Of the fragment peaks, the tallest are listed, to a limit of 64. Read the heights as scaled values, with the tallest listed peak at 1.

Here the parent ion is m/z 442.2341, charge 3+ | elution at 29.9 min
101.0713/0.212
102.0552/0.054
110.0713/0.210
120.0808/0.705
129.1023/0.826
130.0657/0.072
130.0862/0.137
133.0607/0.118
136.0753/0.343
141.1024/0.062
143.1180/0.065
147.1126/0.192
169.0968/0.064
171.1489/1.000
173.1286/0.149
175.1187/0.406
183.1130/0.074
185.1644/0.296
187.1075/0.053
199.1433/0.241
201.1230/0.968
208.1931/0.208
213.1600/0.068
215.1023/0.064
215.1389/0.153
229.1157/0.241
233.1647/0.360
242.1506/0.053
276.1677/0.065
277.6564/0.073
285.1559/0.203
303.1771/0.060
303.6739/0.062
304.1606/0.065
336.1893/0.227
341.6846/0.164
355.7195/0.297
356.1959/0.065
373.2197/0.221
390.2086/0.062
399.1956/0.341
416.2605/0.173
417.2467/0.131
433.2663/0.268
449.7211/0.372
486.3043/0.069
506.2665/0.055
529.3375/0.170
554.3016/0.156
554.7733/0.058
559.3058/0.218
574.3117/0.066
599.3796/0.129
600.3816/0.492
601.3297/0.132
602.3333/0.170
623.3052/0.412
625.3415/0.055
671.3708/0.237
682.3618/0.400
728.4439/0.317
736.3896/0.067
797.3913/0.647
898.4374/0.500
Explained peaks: 175.12 (y1), 304.16 (y2), 417.25 (y3), 554.30 (y4), 277.66 (y4^2+), 625.34 (y5), 682.36 (y6), 341.68 (y6^2+), 797.39 (y7), 399.20 (y7^2+), 898.44 (y8), 449.72 (y8^2+), 506.27 (y9^2+), 199.14 (b2), 554.77 (y10-H2O^2+), 171.15 (a2), 102.06 (Imm-E), 110.07 (Imm-H)
Candidate: VVDLTDGAHIER (99%)
Modified residues: none
Elemental formula: C56H93N17O20
Error: +1.7 ppm
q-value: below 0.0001
Neutral mass: 1323.680 Da
Order not fixed by the main ion series: none

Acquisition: The biological material was derived from Burkholderia sp. H5.7(2011). Conditions of this sample: strain: SRS-46; genome: SAMN08567954; material: cells; treatment: uranyl nitrate; dose: 1000 µM uranium; time: 1 day; medium: 4 M medium with 0.04% yeast extract. Enzymatic digestion was performed using trypsin. What were the spectra measured on? Q Exactive.